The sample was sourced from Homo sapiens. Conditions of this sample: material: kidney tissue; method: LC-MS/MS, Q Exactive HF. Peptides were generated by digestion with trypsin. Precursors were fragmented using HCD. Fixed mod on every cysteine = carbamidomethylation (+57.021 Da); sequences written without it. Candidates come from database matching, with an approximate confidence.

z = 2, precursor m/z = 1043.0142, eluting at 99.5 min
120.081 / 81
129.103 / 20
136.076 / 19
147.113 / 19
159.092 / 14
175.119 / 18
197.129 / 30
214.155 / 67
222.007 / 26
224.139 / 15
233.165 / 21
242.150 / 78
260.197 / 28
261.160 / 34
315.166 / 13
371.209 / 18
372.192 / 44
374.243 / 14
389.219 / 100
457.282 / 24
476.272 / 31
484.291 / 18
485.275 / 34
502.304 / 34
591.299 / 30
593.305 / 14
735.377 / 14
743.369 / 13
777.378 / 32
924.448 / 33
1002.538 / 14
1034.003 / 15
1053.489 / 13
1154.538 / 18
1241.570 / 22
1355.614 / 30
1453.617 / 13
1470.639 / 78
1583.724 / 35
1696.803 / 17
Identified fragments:
imm. F 120.081
y1-18 129.103
y1 147.113
imm. W 159.092
a2 214.155
b2-18 224.139
int LF-28 233.165
b2 242.150
y2 260.197
int LF 261.160
b3-18 371.209
b3-17 372.192
int LFL 374.243
b3 389.219
y4 476.272
b4-18 484.291
b4-17 485.275
b4 502.304
y5 591.299
y6 777.378
y7 924.448
p-18^2 1034.003
y8 1053.489
y9 1154.538
y10 1241.570
y11 1355.614
y12-17 1453.617
y12 1470.639
y13 1583.724
y14 1696.803
Top hit: QLFLIDNSTEFWDTDIK, 99%
Modified residues: none
Elemental formula: C96H141N21O31
Mass error: +1.7 ppm
Share of listed intensity explained: 84%
Bond coverage: 14 of 16
Protein: Myotubularin-related protein 12 (MTMR12, Q9C0I1)
Position in protein: 336-352
Protein's organism: Homo sapiens
Neutral mass: 2084.014 Da
Stretches of unproven order: Q1-L2, T14-D15